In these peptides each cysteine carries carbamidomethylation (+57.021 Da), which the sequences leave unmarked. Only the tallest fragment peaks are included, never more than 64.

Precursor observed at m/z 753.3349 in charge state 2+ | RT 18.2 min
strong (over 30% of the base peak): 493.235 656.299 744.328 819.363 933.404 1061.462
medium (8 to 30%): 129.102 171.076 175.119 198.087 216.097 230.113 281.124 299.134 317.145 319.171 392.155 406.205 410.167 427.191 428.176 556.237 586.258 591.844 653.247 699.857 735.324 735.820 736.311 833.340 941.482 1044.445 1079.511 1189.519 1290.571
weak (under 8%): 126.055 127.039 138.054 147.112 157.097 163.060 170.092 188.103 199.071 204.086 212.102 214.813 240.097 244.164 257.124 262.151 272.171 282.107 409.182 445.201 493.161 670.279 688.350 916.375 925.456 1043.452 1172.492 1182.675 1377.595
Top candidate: QSTQQNYYSSGSR
Assignment confidence: near certain
Modified residues: none | Bond coverage: 12 of 12 | Neutral mass: 1504.655 Da | Residues whose order the peaks leave open: none
Fragment assignments: 175.12 is y1; 188.10 is a2; 198.09 is b2-H2O; 199.07 is b2-NH3; 212.10 is int. TQ-H2O; 216.10 is b2; 230.11 is int. TQ; 257.12 is int. QQ; 262.15 is y2; 299.13 is b3-H2O; 317.15 is b3; 319.17 is y3; 406.21 is y4; 427.19 is b4-H2O; 428.18 is b4-NH3; 445.20 is b4; 493.24 is y5; 556.24 is b5-NH3; 586.26 is y10-H2O++; 656.30 is y6; 670.28 is b6-NH3; 744.33 is prec-H2O++; 819.36 is y7; 833.34 is b7-NH3; 916.38 is y8-NH3; 933.40 is y8; 1043.45 is y9-H2O; 1044.45 is y9-NH3; 1061.46 is y9; 1172.49 is y10-NH3; 1189.52 is y10; 1290.57 is y11; 1377.60 is y12

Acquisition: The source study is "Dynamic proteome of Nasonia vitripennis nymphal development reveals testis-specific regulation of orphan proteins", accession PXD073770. The sample was sourced from Nasonia vitripennis. Digestion: trypsin. Recorded on Q Exactive HF.